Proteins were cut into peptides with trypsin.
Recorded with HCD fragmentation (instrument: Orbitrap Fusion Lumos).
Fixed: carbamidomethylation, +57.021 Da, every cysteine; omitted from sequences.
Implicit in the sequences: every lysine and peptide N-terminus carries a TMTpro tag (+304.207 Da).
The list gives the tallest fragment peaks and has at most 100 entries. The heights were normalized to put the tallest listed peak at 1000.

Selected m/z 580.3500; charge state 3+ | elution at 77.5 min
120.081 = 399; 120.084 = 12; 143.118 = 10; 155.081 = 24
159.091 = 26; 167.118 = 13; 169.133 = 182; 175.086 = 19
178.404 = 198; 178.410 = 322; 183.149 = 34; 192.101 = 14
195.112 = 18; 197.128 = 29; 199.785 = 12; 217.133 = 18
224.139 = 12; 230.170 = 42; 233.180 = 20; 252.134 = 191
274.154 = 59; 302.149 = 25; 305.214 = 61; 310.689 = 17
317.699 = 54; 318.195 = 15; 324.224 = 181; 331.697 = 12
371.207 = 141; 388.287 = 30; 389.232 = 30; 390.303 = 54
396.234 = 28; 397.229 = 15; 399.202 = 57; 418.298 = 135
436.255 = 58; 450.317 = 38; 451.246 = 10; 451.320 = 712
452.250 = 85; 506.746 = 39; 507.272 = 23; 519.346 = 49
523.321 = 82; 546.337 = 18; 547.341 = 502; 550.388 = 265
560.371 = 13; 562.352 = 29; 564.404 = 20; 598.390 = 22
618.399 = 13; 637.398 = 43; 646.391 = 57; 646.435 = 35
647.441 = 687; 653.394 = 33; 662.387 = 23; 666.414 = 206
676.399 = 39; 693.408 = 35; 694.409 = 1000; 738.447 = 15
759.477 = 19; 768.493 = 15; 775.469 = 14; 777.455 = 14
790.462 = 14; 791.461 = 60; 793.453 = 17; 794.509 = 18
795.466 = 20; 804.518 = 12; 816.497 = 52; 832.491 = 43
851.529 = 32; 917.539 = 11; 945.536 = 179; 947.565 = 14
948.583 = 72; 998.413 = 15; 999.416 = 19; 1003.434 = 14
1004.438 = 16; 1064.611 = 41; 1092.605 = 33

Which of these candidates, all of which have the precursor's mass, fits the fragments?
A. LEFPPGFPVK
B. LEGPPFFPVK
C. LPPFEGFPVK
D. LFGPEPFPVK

The peptide is LEFPPGFPVK (A). Tally of matched b and y ions: 14 for A, 9 for B, 10 for C and 8 for D.

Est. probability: 99%
Fragment ions:
120.08 immonium F
155.08 internal-PG
167.12 internal-PP-CO
169.13 internal-PV-CO
195.11 internal-PP
197.13 internal-PV
252.13 internal-PPG
302.15 internal-PGF
305.21 whole tag
324.22 y3++
390.30 a1
399.20 internal-FPPG
418.30 b1
451.32 y1
519.35 a2
523.32 y7++
547.34 b2
550.39 y2
647.44 y3
666.41 a3
676.40 b3-H2O
694.41 b3
791.46 b4
794.51 y4
851.53 y5
917.54 a6
945.54 b6
948.58 y6
1064.61 a7
1092.61 b7